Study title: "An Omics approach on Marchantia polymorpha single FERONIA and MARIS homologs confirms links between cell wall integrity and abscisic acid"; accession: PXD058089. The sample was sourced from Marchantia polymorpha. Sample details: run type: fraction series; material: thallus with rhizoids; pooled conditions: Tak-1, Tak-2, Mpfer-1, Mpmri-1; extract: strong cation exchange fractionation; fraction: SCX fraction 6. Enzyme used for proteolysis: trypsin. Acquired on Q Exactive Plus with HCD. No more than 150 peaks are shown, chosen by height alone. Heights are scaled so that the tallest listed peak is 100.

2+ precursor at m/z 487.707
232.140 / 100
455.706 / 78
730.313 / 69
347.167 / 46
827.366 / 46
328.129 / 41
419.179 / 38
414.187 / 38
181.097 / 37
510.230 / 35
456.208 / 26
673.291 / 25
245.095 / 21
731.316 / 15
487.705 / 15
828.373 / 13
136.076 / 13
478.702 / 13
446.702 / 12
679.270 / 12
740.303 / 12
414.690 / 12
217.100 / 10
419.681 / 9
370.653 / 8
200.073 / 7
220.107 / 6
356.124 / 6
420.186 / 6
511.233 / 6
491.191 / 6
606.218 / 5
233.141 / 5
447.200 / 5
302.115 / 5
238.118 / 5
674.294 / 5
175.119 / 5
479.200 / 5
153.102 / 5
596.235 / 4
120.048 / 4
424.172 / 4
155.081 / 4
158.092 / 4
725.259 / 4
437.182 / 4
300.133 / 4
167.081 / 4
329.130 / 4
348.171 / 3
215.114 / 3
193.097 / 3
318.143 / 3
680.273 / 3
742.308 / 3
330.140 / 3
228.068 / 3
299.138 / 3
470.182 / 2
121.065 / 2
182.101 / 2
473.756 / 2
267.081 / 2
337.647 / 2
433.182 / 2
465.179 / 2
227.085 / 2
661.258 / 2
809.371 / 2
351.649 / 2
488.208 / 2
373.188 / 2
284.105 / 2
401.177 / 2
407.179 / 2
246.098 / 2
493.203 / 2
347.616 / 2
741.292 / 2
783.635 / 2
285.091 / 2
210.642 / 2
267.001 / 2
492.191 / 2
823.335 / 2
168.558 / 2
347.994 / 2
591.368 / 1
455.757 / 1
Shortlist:
  M[+15.9949]PGYYDGR (prob. 99%)
Molecular formula: C42H59N11O14S; Backbone bonds with an ion: 7 of 7; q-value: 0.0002
Fragment annotation: 120.048 -> a1+, 136.076 -> imm. Y, 155.081 -> internal PG, 158.092 -> y1-NH3+, 175.119 -> y1+, 181.097 -> b2-CH4SO+, 182.101 -> b2-CH4SO+ isotope, 215.114 -> y2-NH3+, 217.100 -> a2+, 227.085 -> b2-H2O+, 232.140 -> y2+, 233.141 -> y2+ isotope, 238.118 -> b3-CH4SO+, 245.095 -> b2+, 246.098 -> b2+ isotope, 284.105 -> b3-H2O+, 302.115 -> b3+, 318.143 -> internal PGY, 330.140 -> y3-NH3+, 347.167 -> y3+, 348.171 -> y3+ isotope, 414.187 -> y7++, 414.690 -> y7++ isotope, 437.182 -> a4+, 455.706 -> prec-CH4SO++, 456.208 -> prec-CH4SO++ isotope, 465.179 -> b4+, 478.702 -> prec-H2O++, 479.200 -> prec-H2O++ isotope, 487.705 -> prec++, 488.208 -> prec++ isotope, 493.203 -> y4-NH3+, 510.230 -> y4+, 511.233 -> y4+ isotope, 596.235 -> internal PGYYD, 673.291 -> y5+, 674.294 -> y5+ isotope, 679.270 -> b6-CH4SO+, 680.273 -> b6-CH4SO+ isotope, 725.259 -> b6-H2O+, 730.313 -> y6+, 731.316 -> y6+ isotope, 827.366 -> y7+, 828.373 -> y7+ isotope